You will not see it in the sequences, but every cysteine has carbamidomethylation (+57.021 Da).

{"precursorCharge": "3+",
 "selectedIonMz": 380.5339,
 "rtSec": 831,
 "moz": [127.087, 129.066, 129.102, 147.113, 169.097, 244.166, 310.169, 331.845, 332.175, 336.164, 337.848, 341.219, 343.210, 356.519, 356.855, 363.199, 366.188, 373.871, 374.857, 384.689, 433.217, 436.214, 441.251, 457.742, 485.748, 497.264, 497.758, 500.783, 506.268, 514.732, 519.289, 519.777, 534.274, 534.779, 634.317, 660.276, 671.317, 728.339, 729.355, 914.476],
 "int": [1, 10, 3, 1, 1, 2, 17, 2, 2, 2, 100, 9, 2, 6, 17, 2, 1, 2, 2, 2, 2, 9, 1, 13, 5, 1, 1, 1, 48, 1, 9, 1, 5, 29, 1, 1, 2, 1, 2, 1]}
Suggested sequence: AGPGKMQEPPK, 98%
Modified residues: none | Chemical formula: C49H82N14O15S | Theoretical neutral mass: 1138.5805 Da | Intensity explained: 75% | Backbone bonds with an ion: 7 of 10 | Neutral mass: 1138.580 Da | Residues the ladder does not order: G4-K5, M6-E8
Assigned peaks: [(337.848, "y9+++"), (506.268, "y9++"), (534.779, "y10++"), (356.855, "y10+++"), (457.742, "y8++"), (129.066, "b2+"), (341.219, "y3+"), (129.102, "y1-H2O+"), (671.317, "int(PGKMQE)"), (729.355, "y6+"), (244.166, "y2+"), (374.857, "prec-NH3+++"), (497.264, "y9-H2O++"), (497.758, "y9-NH3++"), (147.113, "y1+"), (914.476, "y8+")]

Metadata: Sample details: run type: standard. Precursor fragmentation: HCD. Material: synthetic peptides.